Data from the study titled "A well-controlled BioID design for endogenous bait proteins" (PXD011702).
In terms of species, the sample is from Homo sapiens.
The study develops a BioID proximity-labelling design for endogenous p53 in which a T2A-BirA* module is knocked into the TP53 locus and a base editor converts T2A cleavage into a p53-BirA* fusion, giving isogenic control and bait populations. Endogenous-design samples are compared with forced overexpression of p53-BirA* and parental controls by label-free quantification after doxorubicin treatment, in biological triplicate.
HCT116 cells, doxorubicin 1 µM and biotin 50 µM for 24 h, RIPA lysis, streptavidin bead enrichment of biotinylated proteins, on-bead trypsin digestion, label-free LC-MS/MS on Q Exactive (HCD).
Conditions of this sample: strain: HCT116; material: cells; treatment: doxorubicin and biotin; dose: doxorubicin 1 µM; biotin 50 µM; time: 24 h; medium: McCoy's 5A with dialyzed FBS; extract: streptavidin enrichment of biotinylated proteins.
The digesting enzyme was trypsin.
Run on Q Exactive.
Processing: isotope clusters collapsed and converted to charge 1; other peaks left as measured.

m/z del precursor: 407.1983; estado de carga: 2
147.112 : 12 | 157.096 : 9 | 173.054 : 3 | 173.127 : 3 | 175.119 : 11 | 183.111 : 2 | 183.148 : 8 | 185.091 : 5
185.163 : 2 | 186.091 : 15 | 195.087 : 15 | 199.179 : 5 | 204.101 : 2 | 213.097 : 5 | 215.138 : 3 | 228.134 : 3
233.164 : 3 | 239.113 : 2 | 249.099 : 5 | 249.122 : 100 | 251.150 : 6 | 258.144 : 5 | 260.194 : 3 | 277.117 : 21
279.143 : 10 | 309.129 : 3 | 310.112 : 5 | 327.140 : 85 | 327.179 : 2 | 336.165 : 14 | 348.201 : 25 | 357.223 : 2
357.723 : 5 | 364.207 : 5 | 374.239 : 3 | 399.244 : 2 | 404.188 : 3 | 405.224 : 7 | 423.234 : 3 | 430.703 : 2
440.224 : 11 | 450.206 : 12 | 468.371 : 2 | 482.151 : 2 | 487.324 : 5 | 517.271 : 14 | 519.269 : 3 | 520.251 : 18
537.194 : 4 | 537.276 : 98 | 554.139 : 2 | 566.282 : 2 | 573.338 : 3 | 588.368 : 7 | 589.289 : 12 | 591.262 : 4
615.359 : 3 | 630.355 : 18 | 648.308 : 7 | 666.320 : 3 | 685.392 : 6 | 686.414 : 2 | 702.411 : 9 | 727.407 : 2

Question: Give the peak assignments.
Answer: y3+ at 327.14; y4+ at 440.22; y5+ at 537.28; y6+ at 666.32; b2+ at 277.12; y2-NH3+ at 173.05; y3-H2O+ at 309.13; y3-NH3+ at 310.11; y5-NH3+ at 520.25; y6-H2O+ at 648.31; a2+ at 249.12; int HG at 195.09; int IH at 251.15; int PIH at 348.20; int PIHG at 405.22

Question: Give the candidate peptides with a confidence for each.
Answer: FEPIHGN
Assignment confidence: high
Lower-ranked matches: none found